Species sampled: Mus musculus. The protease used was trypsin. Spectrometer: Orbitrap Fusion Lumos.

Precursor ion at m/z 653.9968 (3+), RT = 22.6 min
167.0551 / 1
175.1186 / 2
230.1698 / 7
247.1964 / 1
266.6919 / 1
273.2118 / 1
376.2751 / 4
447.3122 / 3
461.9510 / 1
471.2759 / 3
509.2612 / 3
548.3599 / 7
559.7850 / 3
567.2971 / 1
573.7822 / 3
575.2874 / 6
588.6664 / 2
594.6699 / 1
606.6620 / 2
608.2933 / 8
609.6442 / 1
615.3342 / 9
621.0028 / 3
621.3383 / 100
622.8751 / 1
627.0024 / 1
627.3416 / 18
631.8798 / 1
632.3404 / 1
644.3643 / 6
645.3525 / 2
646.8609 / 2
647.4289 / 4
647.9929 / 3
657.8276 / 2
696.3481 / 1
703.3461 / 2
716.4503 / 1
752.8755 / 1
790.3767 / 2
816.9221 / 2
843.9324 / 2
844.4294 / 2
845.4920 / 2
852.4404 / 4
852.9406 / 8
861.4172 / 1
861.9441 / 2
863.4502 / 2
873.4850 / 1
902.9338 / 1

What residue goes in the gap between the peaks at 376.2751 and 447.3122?
The spacing of 71.0371 matches alanine (A), whose residue mass is 71.0371.

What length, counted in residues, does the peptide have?
13 residues.

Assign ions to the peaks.
376.2751 → y1 +K[+229.1629]
447.3122 → y2 +A
548.3599 → y3 +T
647.4289 → y4 +V
575.2874 → b3 +[+229.1629]-TED
703.3461 → b4 +Q
790.3767 → b5 +S
861.4172 → b6 +A
509.2612 → b7²⁺ +R
573.7822 → b8²⁺ +E
716.4503 → y5-H3PO4
845.4920 → y6-H3PO4
644.3643 → y10-H3PO4²⁺
608.2933 → b9-H3PO4²⁺
657.8276 → b10-H3PO4²⁺
621.3383 → precursor-H3PO4³⁺
647.9929 → precursor-H2O³⁺
230.1698 → intact tag

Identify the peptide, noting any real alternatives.
[+229.1629]-TEDQSARES[+79.9663]VTAK[+229.1629] (99%)